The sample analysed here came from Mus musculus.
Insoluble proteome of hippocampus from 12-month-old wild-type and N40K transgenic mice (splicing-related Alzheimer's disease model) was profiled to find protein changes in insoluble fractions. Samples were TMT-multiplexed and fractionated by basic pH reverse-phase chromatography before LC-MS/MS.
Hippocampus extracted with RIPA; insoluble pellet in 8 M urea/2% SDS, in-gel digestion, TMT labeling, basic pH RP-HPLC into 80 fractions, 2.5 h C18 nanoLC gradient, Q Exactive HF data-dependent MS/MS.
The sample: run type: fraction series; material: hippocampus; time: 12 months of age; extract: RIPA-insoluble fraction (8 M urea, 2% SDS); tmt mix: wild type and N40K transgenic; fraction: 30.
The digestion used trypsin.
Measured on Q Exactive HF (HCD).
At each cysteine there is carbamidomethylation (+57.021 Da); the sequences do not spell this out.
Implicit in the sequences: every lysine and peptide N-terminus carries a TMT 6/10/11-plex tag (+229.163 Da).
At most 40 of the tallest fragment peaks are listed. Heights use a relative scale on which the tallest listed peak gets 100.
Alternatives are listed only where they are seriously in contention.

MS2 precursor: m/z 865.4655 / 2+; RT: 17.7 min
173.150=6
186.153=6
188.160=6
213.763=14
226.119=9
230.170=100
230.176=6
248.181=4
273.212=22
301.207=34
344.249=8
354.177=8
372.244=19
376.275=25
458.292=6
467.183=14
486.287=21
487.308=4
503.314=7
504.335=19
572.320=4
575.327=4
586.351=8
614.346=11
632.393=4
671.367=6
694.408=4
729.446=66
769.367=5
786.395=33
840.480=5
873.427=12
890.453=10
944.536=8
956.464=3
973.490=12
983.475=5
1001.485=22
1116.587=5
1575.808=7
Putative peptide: AANQGN(deam)SQPQQK (prob. 0.99)
Chemical formula: C66[13C]8H122N20[15N]2O25
Monoisotopic mass: 1728.9161 Da
Precursor error: +0.2 ppm
Protein match: Rap guanine nucleotide exchange factor 4 (Rapgef4, Q9EQZ6)
Protein positions: 486-497
Observed mass: 1728.916 Da
Stretches of unproven order: none
Labelled peaks:
y(1) +K: 376.275
y(2) +Q: 504.335
y(3) +Q: 632.393
y(4) +P: 729.446
y(6) +SQ: 944.536
y(8) +GN(deam): 1116.587
b(1) +A: 301.207
b(2) +A: 372.244
b(3) +N: 486.287
b(4) +Q: 614.346
b(5) +G: 671.367
b(6) +N(deam): 786.395
b(7) +S: 873.427
b(8) +Q: 1001.485
y(2)-NH3: 487.308
y(5)-NH3: 840.480
b(6)-NH3: 769.367
b(8)-H2O: 983.475
a(1): 273.212
a(2): 344.249
a(3): 458.292
a(4): 586.351
a(8): 973.490
int QP: 226.119
int QPQ: 354.177
cleaved tag: 230.170